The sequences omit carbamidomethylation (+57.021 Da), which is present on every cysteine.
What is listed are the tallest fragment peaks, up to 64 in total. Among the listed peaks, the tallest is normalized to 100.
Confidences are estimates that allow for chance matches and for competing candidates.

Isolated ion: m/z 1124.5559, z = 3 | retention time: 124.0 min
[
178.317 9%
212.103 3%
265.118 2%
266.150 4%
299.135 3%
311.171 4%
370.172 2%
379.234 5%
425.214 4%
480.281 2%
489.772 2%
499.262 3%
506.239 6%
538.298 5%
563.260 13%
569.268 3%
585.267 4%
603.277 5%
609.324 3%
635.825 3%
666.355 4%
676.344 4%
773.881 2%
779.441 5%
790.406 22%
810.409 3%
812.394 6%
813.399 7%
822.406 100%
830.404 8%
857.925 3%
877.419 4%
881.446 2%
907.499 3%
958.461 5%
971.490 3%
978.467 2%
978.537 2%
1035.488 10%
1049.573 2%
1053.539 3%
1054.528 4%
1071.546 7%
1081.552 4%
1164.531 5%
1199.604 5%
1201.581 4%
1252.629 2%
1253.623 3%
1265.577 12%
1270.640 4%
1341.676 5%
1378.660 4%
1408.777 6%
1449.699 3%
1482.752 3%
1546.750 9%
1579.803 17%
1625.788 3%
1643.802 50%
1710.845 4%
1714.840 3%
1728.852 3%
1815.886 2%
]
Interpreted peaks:
y4 506.239
y5 +G 563.260
y6 +L 676.344
y8 +SN 877.419
y9 +T 978.467
y10 +G 1035.488
y11 +E 1164.531
y12 +T 1265.577
y13 +L 1378.660
y14 +A 1449.699
y15 +P 1546.750
y15++ 773.881
y16 +P 1643.802
y16++ 822.406
y17 +A 1714.840
y17++ 857.925
y18 +T 1815.886
b5 603.277
b7 +NI 830.404
b8 +Q 958.461
b9 +I 1071.546
b10 +Q 1199.604
b11 +A 1270.640
b12 +A 1341.676
b17 1728.852
y5-CH4SO 499.262
y10-CH4SO 971.490
y12-CH4SO 1201.581
y16-CH4SO 1579.803
y16-H2O 1625.788
y16-CH4SO++ 790.406
y16-H2O++ 813.399
y30-H2O++ 1482.752
b5-H2O 585.267
b7-H2O 812.394
b9-H2O 1053.539
b9-NH3 1054.528
b11-H2O 1252.629
b11-NH3 1253.623
b17-H2O 1710.845
a2 265.118
int. PN 212.103
int. APP 266.150
int. PNV 311.171
int. PPAL 379.234
int. PNVN 425.214
int. PPALT 480.281
int. PNVNI 538.298
int. PPALTE 609.324
int. PNVNIQ 666.355
Suggested sequence: EYPNVNIQIQAAGSATAPPALTEGTSNLGPM(ox)SR
Est. probability: 0.99
Next best: none
PTMs: oxidation on M31
Formula: C143H231N41O51S
Intensity explained: 89%
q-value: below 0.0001

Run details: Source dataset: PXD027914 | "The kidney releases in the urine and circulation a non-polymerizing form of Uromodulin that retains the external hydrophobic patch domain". Cleavage enzyme: trypsin. Fragmentation technique: HCD.